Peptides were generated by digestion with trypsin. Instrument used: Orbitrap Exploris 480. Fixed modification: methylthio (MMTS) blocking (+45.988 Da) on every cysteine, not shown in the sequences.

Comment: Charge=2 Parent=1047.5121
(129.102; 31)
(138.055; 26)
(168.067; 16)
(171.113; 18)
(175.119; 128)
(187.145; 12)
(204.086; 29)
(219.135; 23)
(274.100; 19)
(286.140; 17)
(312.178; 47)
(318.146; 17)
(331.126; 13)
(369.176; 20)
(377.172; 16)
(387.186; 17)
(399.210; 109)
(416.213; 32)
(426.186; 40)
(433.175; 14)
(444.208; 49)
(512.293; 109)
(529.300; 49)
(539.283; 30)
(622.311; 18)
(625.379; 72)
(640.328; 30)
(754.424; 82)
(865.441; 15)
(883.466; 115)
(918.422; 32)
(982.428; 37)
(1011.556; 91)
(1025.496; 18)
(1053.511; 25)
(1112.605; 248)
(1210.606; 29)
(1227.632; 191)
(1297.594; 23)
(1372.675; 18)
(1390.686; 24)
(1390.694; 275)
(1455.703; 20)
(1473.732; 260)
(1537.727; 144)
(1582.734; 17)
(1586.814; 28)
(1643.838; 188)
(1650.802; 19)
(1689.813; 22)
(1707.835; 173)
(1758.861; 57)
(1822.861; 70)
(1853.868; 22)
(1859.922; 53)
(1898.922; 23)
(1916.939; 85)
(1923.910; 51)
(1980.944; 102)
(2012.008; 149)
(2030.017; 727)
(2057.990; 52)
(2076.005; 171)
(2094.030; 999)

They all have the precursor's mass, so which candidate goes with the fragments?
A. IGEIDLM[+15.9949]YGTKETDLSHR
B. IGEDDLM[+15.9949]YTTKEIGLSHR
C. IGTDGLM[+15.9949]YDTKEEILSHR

Answer: C
Matched b and y ions per candidate: 8 for A, 8 for B and 22 for C.

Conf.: almost certain
Fragment annotation: 175.119 y1 | 312.178 y2 | 399.210 y3 | 512.293 y4 | 625.379 y5 | 754.424 y6 | 883.466 y7 | 1011.556 y8 | 1112.605 y9 | 1227.632 y10 | 1390.694 y11 | 1537.727 y12 | 1650.802 y13 | 1707.835 y14 | 1822.861 y15 | 1923.910 y16 | 1980.944 y17 | 171.113 b2 | 387.186 b4 | 444.208 b5 | 982.428 b9 | 1582.734 b14 | 865.441 y7-H2O | 1210.606 y10-NH3 | 1372.675 y11-H2O | 1473.732 y12-CH4SO | 1586.814 y13-CH4SO | 1643.838 y14-CH4SO | 1689.813 y14-H2O | 1758.861 y15-CH4SO | 1859.922 y16-CH4SO | 1916.939 y17-CH4SO | 369.176 b4-H2O | 539.283 b6-H2O | 640.328 b7-CH4SO | 918.422 b9-CH4SO | 416.213 a5 | 286.140 internal DGL | 318.146 internal GLM[+15.9949] | 331.126 internal GTDG | 433.175 internal DGLM[+15.9949]